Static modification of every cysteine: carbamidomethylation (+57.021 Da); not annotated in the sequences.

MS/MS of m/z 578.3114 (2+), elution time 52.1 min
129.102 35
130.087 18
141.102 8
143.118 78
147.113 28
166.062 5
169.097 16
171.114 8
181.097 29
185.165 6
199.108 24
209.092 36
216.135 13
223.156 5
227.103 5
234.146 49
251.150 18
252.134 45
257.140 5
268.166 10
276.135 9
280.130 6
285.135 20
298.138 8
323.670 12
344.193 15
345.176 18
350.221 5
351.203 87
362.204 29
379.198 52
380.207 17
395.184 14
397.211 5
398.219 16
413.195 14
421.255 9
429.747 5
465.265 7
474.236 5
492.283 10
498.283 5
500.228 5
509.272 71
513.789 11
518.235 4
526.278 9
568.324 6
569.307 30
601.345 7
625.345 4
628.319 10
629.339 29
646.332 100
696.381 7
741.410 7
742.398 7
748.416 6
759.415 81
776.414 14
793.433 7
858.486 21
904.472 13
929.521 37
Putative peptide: EPAVIHFQSK
Assignment confidence: near certain, 99%
PTMs: none
Molecular formula: C53H82N14O15
Error: -0.1 ppm
Intensity explained: 80%
Cleavages seen: 9 of 9
Neutral mass: 1154.608 Da
Peak identities: 147.113 y1, 234.146 y2, 362.204 y3, 509.272 y4, 646.332 y5, 323.670 y5 2+, 759.415 y6, 858.486 y7, 429.747 y7 2+, 929.521 y8, 465.265 y8 2+, 513.789 y9 2+, 227.103 b2, 298.138 b3, 397.211 b4, 129.102 y1-H2O, 130.087 y1-NH3, 216.135 y2-H2O, 344.193 y3-H2O, 345.176 y3-NH3, 628.319 y5-H2O, 741.410 y6-H2O, 209.092 b2-H2O, 280.130 b3-H2O, 379.198 b4-H2O, 492.283 b5-H2O, 629.339 b6-H2O, 776.414 b7-H2O, 904.472 b8-H2O, 199.108 a2, 569.307 prec-H2O 2+, 141.102 int. PA-CO, 143.118 int. AV-CO, 169.097 int. PA, 171.114 int. AV, 223.156 int. IH-CO, 251.150 int. IH, 257.140 int. HF-CO, 268.166 int. PAV, 276.135 int. FQ, 285.135 int. HF, 350.221 int. VIH, 398.219 int. IHF, 413.195 int. HFQ, 421.255 int. AVIH, 500.228 int. HFQS, 526.278 int. IHFQ

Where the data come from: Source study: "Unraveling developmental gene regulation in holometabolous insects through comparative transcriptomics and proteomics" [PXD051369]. The sample was obtained from Bombyx mori. Sample conditions: material: whole animal; time: egg, freshly laid (white); stage: egg. The proteins were cleaved with trypsin. Mass spectrometer: Orbitrap Exploris 480. Fragmentation method: HCD.